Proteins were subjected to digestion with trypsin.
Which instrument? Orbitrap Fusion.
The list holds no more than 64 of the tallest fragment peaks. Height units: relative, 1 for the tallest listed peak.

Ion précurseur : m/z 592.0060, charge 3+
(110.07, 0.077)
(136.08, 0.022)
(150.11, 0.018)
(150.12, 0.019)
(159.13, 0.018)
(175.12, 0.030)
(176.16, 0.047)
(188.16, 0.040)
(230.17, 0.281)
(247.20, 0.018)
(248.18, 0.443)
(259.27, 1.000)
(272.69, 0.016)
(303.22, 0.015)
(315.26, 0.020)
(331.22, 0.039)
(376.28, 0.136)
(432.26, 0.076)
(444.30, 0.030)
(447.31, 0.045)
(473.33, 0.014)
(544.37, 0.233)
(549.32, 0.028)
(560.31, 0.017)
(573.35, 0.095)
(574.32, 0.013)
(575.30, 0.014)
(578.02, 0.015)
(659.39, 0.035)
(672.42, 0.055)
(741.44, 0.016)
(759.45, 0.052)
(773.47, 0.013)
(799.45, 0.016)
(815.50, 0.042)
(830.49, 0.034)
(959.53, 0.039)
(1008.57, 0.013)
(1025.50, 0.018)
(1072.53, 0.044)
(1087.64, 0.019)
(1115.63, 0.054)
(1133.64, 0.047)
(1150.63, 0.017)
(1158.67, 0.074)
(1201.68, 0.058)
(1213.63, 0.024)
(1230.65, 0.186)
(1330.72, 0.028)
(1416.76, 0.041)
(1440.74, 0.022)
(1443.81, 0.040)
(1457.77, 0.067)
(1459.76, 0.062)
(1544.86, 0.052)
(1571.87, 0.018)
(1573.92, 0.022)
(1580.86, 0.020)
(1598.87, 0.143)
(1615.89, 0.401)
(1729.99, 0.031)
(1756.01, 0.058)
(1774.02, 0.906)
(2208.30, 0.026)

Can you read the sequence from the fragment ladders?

Precursor (3+) at m/z 592.0060: neutral mass 1772.996 Da.

y ions, from the C-terminus, starting at water plus a proton (19.018):
y1 376.28: +357.26 = K(+229.16)
y2 447.31: +71.03 = A
y3 544.37: +97.06 = P
y4 659.39: +115.02 = D
y5 815.50: +156.11 = R
y? 1201.68: +386.18 = unidentified residues
y? 1330.72: +129.04 = E
y? 1443.81: +113.09 = L/I
From the last y ion to the whole peptide (MH+): 330.19 = T with the terminal +229.16

b ions: N-terminus first, starting mass one proton (1.007):
b1 331.22: +330.21 = T with the terminal +229.16
b2 444.30: +113.08 = L/I
b3 573.35: +129.05 = E
b4 672.42: +99.07 = V
b5 759.45: +87.03 = S
b6 830.49: +71.04 = A
b7 959.53: +129.04 = E
b8 1115.63: +156.10 = R
b9 1230.65: +115.02 = D
Last b -> MH+ - H2O (whole peptide): 525.34 = unidentified residues

The matched peptide is (tmt)-TIEVSAERDPAK(tmt), calculated mass 1773.004 Da. The steps do not tell L from I, so the letters chosen there are not shown by the ladders.

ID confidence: confident
Peak annotations:
230.17,tag ion
272.69,y(3)(2+)
303.22,a(1)
331.22,b(1)
376.28,y(1)
444.30,b(2)
447.31,y(2)
544.37,y(3)
549.32,b(8)-18(2+)
573.35,b(3)
659.39,y(4)
672.42,b(4)
741.44,b(5)-18
759.45,b(5)
815.50,y(5)
830.49,b(6)
959.53,b(7)
1087.64,a(8)
1115.63,b(8)
1201.68,y(9)
1213.63,b(9)-17
1230.65,b(9)
1330.72,y(10)
1443.81,y(11)
1774.02,parent